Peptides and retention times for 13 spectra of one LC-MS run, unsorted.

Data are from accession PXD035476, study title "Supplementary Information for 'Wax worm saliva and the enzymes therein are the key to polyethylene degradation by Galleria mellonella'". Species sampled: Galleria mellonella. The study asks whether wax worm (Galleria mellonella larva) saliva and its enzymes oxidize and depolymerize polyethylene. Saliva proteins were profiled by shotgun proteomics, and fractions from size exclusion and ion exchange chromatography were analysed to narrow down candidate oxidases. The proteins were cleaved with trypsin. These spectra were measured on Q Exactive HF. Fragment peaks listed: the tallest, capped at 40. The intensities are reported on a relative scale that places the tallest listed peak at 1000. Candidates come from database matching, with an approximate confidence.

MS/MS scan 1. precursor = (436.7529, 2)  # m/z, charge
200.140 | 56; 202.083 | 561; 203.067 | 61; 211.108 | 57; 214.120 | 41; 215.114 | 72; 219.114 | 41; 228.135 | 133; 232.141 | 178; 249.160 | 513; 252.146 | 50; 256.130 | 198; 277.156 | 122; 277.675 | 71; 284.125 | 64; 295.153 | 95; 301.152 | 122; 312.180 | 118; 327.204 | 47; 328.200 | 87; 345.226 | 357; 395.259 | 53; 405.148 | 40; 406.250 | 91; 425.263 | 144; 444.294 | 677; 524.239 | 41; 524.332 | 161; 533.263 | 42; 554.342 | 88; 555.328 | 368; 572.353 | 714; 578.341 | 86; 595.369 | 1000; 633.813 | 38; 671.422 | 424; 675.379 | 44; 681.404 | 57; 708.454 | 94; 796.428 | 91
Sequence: SNVQVIGR
How sure: 0.99
Could also be: none close
Peak labels: int VQ-CO 200.140, b_2 202.083, int NV 214.120, y_2-NH3 215.114, int VQ 228.135, y_2 232.141, b_3-NH3 284.125, b_3 301.152, int VQV 327.204, y_3-NH3 328.200, y_3 345.226, y_4 444.294, y_5-NH3 555.328, y_5 572.353, y_6 671.422
Eluted at 11.3 min

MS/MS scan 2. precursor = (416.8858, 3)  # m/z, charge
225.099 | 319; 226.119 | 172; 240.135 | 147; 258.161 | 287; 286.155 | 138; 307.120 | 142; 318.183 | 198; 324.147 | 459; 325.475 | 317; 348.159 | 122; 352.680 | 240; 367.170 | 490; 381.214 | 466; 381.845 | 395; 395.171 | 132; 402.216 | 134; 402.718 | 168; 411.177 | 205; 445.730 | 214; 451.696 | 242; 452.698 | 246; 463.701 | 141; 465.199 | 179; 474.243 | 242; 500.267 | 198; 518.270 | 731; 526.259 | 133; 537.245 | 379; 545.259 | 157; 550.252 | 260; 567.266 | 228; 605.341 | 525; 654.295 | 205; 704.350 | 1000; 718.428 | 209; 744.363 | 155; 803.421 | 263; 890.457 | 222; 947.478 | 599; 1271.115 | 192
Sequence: STLGSVWHSFK
How sure: 0.99
Could also be: none close
Peak labels: y_5^2 352.680, y_3 381.214, y_6^2 402.216, int WHS 411.177, y_7^2 445.730, y_8^2 474.243, y_4-H2O 500.267, y_4 518.270, y_5 704.350, y_6 803.421, y_7 890.457, y_8 947.478
Eluted at 32.9 min

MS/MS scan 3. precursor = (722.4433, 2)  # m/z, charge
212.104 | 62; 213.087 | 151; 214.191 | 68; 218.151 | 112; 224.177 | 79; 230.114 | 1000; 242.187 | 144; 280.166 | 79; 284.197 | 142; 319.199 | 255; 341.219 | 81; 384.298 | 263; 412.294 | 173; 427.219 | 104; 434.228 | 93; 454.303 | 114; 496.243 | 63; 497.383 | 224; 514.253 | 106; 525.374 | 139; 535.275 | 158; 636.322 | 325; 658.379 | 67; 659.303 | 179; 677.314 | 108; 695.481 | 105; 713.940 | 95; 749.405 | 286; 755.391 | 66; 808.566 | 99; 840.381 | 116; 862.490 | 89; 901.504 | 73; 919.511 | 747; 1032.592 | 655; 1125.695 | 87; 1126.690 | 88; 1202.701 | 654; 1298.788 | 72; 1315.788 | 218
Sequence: KIGIIGLITTDTAK
How sure: 0.99
Could also be: none close
Peak labels: a_2 214.191, y_2 218.151, b_2-H2O 224.177, b_2 242.187, int IGI 284.197, y_3 319.199, int GIIG 341.219, a_4 384.298, b_4 412.294, y_4 434.228, a_5 497.383, b_5 525.374, y_5 535.275, y_6 636.322, b_7 695.481, p-NH3^2 713.940, y_7 749.405, b_8 808.566, y_8 862.490, y_9-H2O 901.504, y_9 919.511, y_10 1032.592, b_11 1125.695, b_11 13C 1126.690, y_12 1202.701, y_13 1315.788
Eluted at 40.5 min

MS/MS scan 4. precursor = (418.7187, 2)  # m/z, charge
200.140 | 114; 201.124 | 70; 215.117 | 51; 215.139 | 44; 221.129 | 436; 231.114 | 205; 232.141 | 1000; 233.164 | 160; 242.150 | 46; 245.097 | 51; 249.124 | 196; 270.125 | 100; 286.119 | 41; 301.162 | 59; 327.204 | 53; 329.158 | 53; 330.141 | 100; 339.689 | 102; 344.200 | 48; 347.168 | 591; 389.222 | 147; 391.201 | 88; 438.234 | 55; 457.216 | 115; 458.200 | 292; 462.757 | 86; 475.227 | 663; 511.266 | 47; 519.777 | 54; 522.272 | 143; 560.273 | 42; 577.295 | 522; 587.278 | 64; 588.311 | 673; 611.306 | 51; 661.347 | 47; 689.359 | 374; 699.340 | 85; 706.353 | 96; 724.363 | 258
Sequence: FTIQDGR
How sure: 0.99
Could also be: none close
Peak labels: y_2-NH3 215.117, int TI 215.139, a_2 221.129, b_2-H2O 231.114, y_2 232.141, int IQ 242.150, b_2 249.124, y_3-H2O 329.158, y_3-NH3 330.141, b_3-H2O 344.200, y_3 347.168, y_4-H2O 457.216, y_4-NH3 458.200, y_4 475.227, b_5-H2O 587.278, y_5 588.311, y_6 689.359
Eluted at 13.0 min

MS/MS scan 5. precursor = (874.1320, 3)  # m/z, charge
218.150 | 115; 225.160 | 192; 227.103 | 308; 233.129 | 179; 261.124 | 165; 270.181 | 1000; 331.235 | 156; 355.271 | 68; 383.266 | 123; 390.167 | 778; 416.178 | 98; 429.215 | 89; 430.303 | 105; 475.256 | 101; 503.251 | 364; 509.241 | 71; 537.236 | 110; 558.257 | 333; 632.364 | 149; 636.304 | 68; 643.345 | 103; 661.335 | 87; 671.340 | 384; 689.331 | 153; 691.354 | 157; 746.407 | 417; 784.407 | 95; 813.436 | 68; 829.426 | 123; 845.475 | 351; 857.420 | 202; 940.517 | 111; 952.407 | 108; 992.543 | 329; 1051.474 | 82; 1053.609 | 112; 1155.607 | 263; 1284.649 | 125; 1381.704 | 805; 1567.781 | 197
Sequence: GIVLPAPYEIWPEYFVNSDVLAK
How sure: 0.99
Could also be: none close
Peak labels: y_2 218.150, int PE 227.103, int PY-CO 233.129, int PY 261.124, b_3 270.181, y_3 331.235, a_4 355.271, b_4 383.266, int PYE 390.167, int VNSD 416.178, int EIW 429.215, y_4 430.303, int PYEI 503.251, int PEYF 537.236, int PAPYE 558.257, y_6 632.364, int PEYFV 636.304, int PAPYEI 671.340, int PYEIW 689.331, y_12^2 691.354, y_7 746.407, y_20^3 784.407, y_8 845.475, b_9 940.517, y_9 992.543, b_10 1053.609, y_10 1155.607, y_11 1284.649, y_12 1381.704, y_13 1567.781
Eluted at 82.7 min

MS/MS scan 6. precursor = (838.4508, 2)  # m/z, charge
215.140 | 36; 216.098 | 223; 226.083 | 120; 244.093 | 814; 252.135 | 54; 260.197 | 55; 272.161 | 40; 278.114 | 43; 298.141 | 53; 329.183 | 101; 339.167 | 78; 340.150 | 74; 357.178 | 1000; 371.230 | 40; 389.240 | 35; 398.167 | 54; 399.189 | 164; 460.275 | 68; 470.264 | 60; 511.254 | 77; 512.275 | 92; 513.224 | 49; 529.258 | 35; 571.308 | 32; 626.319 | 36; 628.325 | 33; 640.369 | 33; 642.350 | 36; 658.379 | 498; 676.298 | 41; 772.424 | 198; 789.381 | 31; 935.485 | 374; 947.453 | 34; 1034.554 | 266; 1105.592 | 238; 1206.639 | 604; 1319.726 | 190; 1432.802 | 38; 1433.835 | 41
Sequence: NELITAVYNPTAEIK
How sure: 0.99
Could also be: none close
Peak labels: int IT 215.140, a_2 216.098, b_2-H2O 226.083, b_2 244.093, y_2 260.197, int TAV 272.161, int YN 278.114, a_3 329.183, b_3-H2O 339.167, b_3-NH3 340.150, b_3 357.178, y_3-H2O 371.230, y_3 389.240, int PTAE 399.189, y_4 460.275, b_4 470.264, int PTAEI 512.275, b_5 571.308, y_6-H2O 640.369, b_6 642.350, y_6 658.379, y_7 772.424, y_8 935.485, y_9 1034.554, y_10 1105.592, y_11 1206.639, y_12 1319.726, y_13 1432.802
Eluted at 46.8 min

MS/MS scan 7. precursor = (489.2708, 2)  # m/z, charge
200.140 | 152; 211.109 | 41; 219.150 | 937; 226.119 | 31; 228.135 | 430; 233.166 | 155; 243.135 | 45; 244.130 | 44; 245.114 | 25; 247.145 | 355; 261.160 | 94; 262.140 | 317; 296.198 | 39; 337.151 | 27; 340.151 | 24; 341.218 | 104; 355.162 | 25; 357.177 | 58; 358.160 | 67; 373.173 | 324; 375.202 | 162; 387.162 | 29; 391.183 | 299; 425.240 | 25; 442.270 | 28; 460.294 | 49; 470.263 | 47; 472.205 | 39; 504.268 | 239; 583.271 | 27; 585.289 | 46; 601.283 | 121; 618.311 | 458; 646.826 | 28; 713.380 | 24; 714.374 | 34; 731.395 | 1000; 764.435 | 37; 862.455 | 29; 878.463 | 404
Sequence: VFLNIEDK
How sure: 0.99
Could also be: none close
Peak labels: int LN-CO 200.140, a_2 219.150, int LN 228.135, int FL-CO 233.166, int IE 243.135, y_2-H2O 244.130, y_2-NH3 245.114, b_2 247.145, int FL 261.160, y_2 262.140, int IED-H2O 340.151, int LNI 341.218, int NIE 357.177, int IED 358.160, y_3-H2O 373.173, int FLN 375.202, y_3 391.183, int LNIE 470.263, int NIED 472.205, y_4 504.268, y_5-NH3 601.283, y_5 618.311, y_6-H2O 713.380, y_6-NH3 714.374, y_6 731.395, y_7 878.463
Eluted at 29.7 min

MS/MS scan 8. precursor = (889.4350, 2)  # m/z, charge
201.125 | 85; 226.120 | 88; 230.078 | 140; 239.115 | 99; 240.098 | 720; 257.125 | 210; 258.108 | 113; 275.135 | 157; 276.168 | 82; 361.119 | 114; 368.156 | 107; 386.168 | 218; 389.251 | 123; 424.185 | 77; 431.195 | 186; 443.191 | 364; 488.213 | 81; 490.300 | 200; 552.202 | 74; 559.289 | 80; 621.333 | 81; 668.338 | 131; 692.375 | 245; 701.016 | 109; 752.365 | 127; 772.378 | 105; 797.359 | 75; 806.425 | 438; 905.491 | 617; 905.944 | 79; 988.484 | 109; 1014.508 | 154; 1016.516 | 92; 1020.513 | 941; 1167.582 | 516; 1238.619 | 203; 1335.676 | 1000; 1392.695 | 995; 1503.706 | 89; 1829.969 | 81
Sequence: [Acetyl]-SQQGPAFDVNAMTLTR
How sure: 0.99
Could also be: none close
Peak labels: int GPA 226.120, b_2-H2O 240.098, int QQ 257.125, b_2 258.108, y_2 276.168, b_3-H2O 368.156, b_3 386.168, y_3 389.251, int PAFD 431.195, b_4 443.191, y_4 490.300, y_5 621.333, y_12^2 668.338, y_6 692.375, y_14-NH3^2 752.365, y_7 806.425, y_8 905.491, y_9 1020.513, y_10 1167.582, y_11 1238.619, y_12 1335.676, y_13 1392.695
Eluted at 55.6 min

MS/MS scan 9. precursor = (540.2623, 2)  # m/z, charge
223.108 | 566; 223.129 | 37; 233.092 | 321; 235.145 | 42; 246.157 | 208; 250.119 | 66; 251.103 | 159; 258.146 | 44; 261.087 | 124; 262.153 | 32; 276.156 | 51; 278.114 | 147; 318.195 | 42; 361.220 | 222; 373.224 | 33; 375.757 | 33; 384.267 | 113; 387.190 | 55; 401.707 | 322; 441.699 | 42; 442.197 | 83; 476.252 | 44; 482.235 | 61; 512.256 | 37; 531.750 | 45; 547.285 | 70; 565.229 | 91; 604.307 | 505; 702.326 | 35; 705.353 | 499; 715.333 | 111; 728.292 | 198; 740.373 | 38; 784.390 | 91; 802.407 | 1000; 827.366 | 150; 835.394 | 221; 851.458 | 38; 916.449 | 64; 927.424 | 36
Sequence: YNPTGADVSR
How sure: 0.99
Could also be: none close
Peak labels: a_2 250.119, b_2-NH3 261.087, y_2 262.153, b_2 278.114, y_3 361.220, y_8^2 401.707, int PTGAD 442.197, y_4 476.252, p-NH3^2 531.750, y_5 547.285, y_6 604.307, y_7 705.353, y_8-H2O 784.390, y_8 802.407, y_9 916.449
Eluted at 11.0 min

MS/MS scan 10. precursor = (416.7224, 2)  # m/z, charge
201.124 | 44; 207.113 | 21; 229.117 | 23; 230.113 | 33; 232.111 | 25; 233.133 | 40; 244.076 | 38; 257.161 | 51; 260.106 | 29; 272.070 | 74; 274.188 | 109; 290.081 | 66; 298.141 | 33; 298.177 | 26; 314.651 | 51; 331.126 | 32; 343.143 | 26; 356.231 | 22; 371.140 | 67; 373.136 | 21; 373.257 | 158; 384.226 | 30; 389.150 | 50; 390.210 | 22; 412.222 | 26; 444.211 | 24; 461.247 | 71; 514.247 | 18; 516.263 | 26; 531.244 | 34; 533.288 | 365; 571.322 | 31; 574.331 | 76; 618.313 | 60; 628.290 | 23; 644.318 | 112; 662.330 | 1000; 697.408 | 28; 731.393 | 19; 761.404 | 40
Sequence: AVEC[Carbamidomethyl]VVR
How sure: 0.99
Could also be: none close
Peak labels: int VE-CO 201.124, int VE 229.117, int C[Carbamidomethyl]V-CO 232.111, y_2-NH3 257.161, int C[Carbamidomethyl]V 260.106, int EC[Carbamidomethyl]-H2O 272.070, y_2 274.188, int EC[Carbamidomethyl] 290.081, y_3-NH3 356.231, int VEC[Carbamidomethyl]-H2O 371.140, y_3 373.257, int VEC[Carbamidomethyl] 389.150, y_4-NH3 516.263, y_4 533.288, y_5-H2O 644.318, y_5 662.330, y_6 761.404
Eluted at 8.1 min

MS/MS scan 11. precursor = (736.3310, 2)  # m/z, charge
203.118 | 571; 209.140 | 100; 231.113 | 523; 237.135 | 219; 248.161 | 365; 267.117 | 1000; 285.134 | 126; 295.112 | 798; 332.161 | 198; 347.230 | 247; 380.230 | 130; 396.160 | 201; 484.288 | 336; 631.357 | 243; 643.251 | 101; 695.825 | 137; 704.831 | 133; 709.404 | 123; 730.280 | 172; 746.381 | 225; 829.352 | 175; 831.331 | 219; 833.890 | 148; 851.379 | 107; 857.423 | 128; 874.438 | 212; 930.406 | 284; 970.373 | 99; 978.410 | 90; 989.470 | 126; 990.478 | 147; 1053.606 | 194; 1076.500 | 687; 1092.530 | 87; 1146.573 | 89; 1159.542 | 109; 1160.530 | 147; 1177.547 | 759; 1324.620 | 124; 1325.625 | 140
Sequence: M[Oxidation]FTSDQDFHVTK
How sure: 0.99
Could also be: none close
Peak labels: int HV-CO 209.140, b_2-CH4SO 231.113, int HV 237.135, y_2 248.161, a_2 267.117, int FH 285.134, b_2 295.112, b_3-CH4SO 332.161, y_3 347.230, b_3 396.160, y_4 484.288, y_5 631.357, y_6 746.381, y_7-NH3 857.423, y_7 874.438, b_8-H2O 970.373, y_8 989.470, y_8 13C 990.478, y_9 1076.500, y_10-H2O 1159.542, y_10-NH3 1160.530, y_10 1177.547, y_11 1324.620, y_11 13C 1325.625
Eluted at 19.0 min

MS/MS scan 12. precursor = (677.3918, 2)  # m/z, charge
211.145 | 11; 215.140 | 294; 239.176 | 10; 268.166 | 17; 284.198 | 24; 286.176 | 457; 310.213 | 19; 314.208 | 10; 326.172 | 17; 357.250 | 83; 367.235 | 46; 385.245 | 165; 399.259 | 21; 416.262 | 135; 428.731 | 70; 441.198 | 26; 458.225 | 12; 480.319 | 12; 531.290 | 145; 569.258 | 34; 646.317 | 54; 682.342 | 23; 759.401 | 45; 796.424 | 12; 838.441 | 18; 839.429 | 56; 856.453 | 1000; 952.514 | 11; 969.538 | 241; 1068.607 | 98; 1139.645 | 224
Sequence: TIAVIPLDDQIR
How sure: 0.99
Could also be: none close
Peak labels: int IP 211.145, b_2 215.140, b_3-H2O 268.166, int IAV 284.198, b_3 286.176, int VIP 310.213, int PLD 326.172, a_4 357.250, b_4-H2O 367.235, b_4 385.245, y_3 416.262, y_7^2 428.731, int PLDD 441.198, b_5-H2O 480.319, y_4 531.290, int PLDDQ 569.258, y_5 646.317, int PLDDQI 682.342, y_6 759.401, y_7-H2O 838.441, y_7-NH3 839.429, y_7 856.453, y_8-NH3 952.514, y_8 969.538, y_9 1068.607, y_10 1139.645
Eluted at 44.2 min

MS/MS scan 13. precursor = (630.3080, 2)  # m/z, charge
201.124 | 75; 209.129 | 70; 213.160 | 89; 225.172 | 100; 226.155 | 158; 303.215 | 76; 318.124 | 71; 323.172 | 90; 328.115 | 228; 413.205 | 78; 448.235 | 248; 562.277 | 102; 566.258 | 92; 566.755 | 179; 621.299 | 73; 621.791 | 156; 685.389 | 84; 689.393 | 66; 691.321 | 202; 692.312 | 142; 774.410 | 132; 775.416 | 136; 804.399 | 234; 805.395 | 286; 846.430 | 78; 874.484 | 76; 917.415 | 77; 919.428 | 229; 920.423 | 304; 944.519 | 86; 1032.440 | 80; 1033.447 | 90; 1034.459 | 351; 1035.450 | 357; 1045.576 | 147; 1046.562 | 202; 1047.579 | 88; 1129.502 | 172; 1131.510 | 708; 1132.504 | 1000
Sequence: KPDDIENLC[Carbamidomethyl]R
How sure: 0.99
Could also be: none close
Peak labels: b_2-NH3 209.129, b_2 226.155, y_2-NH3 318.124, b_3-H2O 323.172, int PDD 328.115, y_3 448.235, y_4 562.277, y_9^2 566.258, p-H2O^2 621.299, p-NH3^2 621.791, y_5 691.321, y_6 804.399, y_7 919.428, y_8 1034.459, y_9 1131.510
Eluted at 15.5 min